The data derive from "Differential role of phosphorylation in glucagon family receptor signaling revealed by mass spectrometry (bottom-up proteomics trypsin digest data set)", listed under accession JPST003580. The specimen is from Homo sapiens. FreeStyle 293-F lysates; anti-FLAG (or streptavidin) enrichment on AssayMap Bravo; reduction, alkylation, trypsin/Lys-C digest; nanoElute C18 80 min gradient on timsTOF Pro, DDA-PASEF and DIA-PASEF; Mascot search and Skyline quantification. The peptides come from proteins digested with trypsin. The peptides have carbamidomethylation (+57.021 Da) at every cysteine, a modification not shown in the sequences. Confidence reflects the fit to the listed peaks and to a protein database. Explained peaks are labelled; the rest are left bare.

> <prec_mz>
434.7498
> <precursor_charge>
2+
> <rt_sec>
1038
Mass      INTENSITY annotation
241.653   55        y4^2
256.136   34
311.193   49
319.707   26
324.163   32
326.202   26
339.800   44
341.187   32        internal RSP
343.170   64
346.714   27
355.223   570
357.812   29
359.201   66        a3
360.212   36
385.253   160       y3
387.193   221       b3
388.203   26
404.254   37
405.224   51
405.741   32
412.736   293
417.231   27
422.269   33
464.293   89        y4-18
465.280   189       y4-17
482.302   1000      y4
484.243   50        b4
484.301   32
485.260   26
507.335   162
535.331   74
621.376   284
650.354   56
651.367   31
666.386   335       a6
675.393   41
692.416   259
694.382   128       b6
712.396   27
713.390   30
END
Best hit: [+42.0106]-TRSPPLR (60%); alternatively [+42.0106]-TSRPPLR (15%)
The order of two neighbouring residues is in doubt.